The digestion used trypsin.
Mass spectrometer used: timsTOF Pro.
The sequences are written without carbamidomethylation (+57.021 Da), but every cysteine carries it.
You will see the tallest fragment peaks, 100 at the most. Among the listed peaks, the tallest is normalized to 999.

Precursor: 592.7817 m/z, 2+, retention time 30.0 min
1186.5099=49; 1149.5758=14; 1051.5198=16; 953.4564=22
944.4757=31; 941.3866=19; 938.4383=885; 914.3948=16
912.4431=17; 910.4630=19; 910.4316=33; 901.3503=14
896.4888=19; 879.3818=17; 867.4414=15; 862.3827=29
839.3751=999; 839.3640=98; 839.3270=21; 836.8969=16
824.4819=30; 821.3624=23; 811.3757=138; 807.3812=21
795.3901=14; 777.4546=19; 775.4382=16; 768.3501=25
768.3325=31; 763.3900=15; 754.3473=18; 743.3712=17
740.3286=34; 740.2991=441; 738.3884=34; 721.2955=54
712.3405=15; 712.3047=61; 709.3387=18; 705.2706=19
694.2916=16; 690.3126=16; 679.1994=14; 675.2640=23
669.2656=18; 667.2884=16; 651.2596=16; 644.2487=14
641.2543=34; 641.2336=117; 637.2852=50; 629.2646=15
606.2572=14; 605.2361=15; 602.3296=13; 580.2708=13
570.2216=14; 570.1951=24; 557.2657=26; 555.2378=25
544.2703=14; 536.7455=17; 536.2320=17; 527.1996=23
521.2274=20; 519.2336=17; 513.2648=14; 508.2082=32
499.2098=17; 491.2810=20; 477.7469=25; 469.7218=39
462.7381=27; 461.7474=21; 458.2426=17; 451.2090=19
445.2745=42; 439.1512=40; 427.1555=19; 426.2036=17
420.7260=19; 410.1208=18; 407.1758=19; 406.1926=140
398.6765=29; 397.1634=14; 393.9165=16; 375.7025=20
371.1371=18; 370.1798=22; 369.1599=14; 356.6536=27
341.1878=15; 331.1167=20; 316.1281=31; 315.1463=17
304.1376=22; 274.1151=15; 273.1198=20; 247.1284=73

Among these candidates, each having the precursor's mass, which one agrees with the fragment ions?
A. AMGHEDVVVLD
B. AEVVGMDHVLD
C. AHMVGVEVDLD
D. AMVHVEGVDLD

(A)
For the b and y ions, the match counts are 9 for A, 6 for B, 5 for C and 5 for D.

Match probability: 99%
Matched peaks: 247.1284 y2; 397.1634 b4; 469.7218 b9^2; 557.2657 y10^2; 641.2336 b6; 712.3047 a7; 740.2991 b7; 811.3757 a8; 821.3624 b8-H2O; 839.3751 b8; 938.4383 b9; 1051.5198 b10